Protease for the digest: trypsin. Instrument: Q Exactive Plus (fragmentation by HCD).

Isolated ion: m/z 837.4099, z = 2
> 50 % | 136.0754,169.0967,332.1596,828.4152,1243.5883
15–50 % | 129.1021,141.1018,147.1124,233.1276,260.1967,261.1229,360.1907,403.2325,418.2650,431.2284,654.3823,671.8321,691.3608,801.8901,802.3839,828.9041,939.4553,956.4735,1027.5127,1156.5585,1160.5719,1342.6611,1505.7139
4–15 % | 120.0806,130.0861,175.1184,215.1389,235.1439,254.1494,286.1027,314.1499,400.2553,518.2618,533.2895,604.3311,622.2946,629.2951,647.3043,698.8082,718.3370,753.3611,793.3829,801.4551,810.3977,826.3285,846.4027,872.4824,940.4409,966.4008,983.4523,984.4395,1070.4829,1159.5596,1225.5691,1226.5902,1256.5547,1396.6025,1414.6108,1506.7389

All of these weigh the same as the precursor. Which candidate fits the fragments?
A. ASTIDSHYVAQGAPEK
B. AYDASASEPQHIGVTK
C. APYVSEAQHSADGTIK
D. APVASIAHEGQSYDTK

Answer: C, APYVSEAQHSADGTIK. Ion types: b and y; matched: 2 for A, 3 for B, 28 for C and 5 for D.

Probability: 0.99
Matched peaks:
147.1124 → y1
260.1967 → y2
418.2650 → y4
533.2895 → y5
604.3311 → y6
691.3608 → y7
828.4152 → y8
956.4735 → y9
1027.5127 → y10
1156.5585 → y11
1243.5883 → y12
622.2946 → y12++
1342.6611 → y13
671.8321 → y13++
1505.7139 → y14
753.3611 → y14++
801.8901 → y15++
169.0967 → b2
332.1596 → b3
431.2284 → b4
518.2618 → b5
647.3043 → b6
718.3370 → b7
846.4027 → b8
983.4523 → b9
1070.4829 → b10
1256.5547 → b12
1414.6108 → b14
129.1021 → y1-H2O
130.0861 → y1-NH3
400.2553 → y4-H2O
810.3977 → y8-H2O
939.4553 → y9-NH3
1225.5691 → y12-H2O
793.3829 → y15-NH3++
314.1499 → b3-H2O
629.2951 → b6-H2O
1396.6025 → b14-H2O
698.8082 → b14-H2O++
141.1018 → a2
403.2325 → a4
828.9041 → p-NH3++
215.1389 → int TI
233.1276 → int PY-CO
261.1229 → int PY
360.1907 → int PYV
136.0754 → imm Y